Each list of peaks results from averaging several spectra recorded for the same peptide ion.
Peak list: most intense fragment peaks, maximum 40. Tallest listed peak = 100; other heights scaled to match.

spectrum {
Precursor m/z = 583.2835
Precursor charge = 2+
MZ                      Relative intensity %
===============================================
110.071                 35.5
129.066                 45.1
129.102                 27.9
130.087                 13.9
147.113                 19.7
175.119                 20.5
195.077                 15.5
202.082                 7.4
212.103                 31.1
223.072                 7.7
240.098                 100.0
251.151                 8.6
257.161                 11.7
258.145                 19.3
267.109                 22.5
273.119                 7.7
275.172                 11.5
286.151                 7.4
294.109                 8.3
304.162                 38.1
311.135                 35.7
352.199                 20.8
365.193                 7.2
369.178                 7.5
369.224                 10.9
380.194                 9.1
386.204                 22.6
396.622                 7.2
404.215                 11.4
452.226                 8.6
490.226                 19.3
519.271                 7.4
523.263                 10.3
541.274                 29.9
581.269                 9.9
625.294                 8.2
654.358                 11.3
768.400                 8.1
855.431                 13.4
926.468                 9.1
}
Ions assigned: 147.113 y1 +K | 275.172 y2 +Q | 404.215 y3 +E | 541.274 y4 +H | 654.358 y5 +L | 768.400 y6 +N | 855.431 y7 +S | 926.468 y8 +A | 240.098 b2 +Q[Gln->pyro-Glu]Q | 311.135 b3 +A | 625.294 b6 +SNL | 129.102 y1-18 | 130.087 y1-17 | 257.161 y2-18 | 258.145 y2-17 | 386.204 y3-18 | 523.263 y4-18 | 223.072 b2-17 | 294.109 b3-17 | 212.103 a2 | 202.082 SN internal | 251.151 LH internal | 267.109 HE internal | 273.119 ASN internal | 365.193 NLH internal | 380.194 LHE internal | 452.226 SNLH internal | 110.071 imm H
Call: Q[Gln->pyro-Glu]QASNLHEQK - 99%
PTMs: cyclisation to pyroglutamate on Q1 | Formula: C48H76N16O18 | Explained intensity: 71% | Taxon: Escherichia coli

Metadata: The biological source of the sample is Escherichia coli. For these spectra the fragmentation method was HCD.